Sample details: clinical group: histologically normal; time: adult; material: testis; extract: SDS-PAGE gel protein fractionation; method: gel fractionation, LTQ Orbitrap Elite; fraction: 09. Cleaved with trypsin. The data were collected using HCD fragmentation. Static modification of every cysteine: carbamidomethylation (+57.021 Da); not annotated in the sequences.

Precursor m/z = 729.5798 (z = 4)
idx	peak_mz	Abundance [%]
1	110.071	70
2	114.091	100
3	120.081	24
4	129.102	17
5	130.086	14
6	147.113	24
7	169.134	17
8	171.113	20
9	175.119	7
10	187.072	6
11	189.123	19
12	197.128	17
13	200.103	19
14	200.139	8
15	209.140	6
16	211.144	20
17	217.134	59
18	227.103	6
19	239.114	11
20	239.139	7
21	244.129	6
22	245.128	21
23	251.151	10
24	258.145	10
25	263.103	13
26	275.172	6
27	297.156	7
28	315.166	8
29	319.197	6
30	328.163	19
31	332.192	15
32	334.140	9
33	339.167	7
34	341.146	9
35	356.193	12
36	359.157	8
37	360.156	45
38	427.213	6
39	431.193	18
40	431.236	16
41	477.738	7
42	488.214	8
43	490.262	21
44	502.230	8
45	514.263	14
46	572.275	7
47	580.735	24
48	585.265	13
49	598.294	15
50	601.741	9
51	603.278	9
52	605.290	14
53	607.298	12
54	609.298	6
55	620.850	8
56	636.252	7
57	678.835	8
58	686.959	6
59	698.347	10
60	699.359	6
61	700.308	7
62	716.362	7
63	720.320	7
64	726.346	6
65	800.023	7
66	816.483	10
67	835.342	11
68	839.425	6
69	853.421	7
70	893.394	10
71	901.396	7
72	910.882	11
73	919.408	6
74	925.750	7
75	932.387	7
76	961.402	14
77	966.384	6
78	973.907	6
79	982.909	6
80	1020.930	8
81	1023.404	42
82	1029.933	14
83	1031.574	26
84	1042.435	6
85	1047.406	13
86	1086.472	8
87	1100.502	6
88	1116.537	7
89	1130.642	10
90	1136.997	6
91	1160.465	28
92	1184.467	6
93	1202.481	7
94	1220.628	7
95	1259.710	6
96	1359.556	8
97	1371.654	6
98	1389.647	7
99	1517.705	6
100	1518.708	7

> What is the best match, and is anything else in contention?
(+42.01)-VPFDAATLHTSTAMAAQHGMDDDGTGQK - 99%

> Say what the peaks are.
y1 at 147.11 | y2 at 275.17 | y3 at 332.19 | y5 at 490.26 | y6 at 605.29 | y7 at 720.32 | y8 at 835.34 | y9 at 966.38 | y10 at 1023.40 | y11 at 1160.47 | y11(2+) at 580.74 | y13 at 1359.56 | y18(2+) at 910.88 | y19(2+) at 961.40 | y20(2+) at 1029.93 | y20(3+) at 686.96 | y21(2+) at 1086.47 | y22(2+) at 1137.00 | b2 at 239.14 | b5 at 572.28 | y1-H2O at 129.10 | y1-NH3 at 130.09 | y2-NH3 at 258.15 | y3-NH3 at 315.17 | y12-NH3(2+) at 636.25 | y20-H2O(2+) at 1020.93 | b7-H2O at 726.35 | b8-H2O at 839.43 | a1 at 114.09 | a2 at 211.14 | int(DA) at 187.07 | int(AQ) at 200.10 | int(PF-CO) at 217.13 | int(HT) at 239.11 | int(AAT) at 244.13 | int(PF) at 245.13 | int(LH) at 251.15 | int(FD) at 263.10 | int(FDA) at 334.14 | int(DAAT) at 359.16 | int(PFD) at 360.16 | int(PFDA) at 431.19 | int(PFDAA) at 502.23 | int(PFDAAT) at 603.28 | immonium H at 110.07 | immonium F at 120.08